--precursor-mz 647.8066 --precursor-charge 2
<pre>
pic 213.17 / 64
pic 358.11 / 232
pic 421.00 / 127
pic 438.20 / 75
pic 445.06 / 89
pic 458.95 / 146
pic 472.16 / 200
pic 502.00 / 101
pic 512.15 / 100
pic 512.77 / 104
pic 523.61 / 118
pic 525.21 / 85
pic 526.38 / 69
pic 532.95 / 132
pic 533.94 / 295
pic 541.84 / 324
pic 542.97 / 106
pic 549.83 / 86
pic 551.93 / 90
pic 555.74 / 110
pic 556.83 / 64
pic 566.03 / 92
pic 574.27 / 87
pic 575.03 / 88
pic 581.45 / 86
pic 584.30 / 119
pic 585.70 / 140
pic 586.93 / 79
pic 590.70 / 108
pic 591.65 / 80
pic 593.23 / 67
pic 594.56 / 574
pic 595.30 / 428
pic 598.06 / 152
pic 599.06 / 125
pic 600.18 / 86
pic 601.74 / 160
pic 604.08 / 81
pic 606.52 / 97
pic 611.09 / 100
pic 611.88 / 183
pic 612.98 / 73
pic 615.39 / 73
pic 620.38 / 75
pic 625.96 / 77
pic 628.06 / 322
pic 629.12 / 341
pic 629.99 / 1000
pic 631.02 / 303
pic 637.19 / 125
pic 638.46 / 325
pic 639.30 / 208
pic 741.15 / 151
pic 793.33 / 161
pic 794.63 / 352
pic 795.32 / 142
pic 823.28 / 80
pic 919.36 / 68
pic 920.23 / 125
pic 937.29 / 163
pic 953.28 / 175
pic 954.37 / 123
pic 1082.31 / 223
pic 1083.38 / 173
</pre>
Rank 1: VLEC[Carbamidomethyl]YSANPNK
Confidence: confident
Lower-ranked matches: n/a
Chemical formula: C55H87N15O19S; Calculated monoisotopic mass: 1293.6023 Da; Precursor mass error: -2.8 ppm; Bonds covered: 5 of 10; Observed mass: 1293.599 Da; Residues the ladder does not order: V1-L2, Y5-A7, P9-K11
Explained peaks: 213.17 b2 | 358.11 y3 | 472.16 y4 | 502.00 b4 | 541.84 y9++ | 637.19 a5 | 638.46 p-H2O++ | 793.33 y7 | 823.28 b7 | 919.36 b8-H2O | 920.23 b8-NH3 | 937.29 b8 | 953.28 y8 | 954.37 y8 13C | 1082.31 y9 | 1083.38 y9 13C

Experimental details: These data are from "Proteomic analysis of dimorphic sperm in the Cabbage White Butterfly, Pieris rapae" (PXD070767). The sample was prepared from Pieris rapae rapae. The sample: health: wild-caught adult male. The digestion used trypsin. Setup: Orbitrap Fusion Lumos, CID. Fragment tolerance: 0.5 m/z.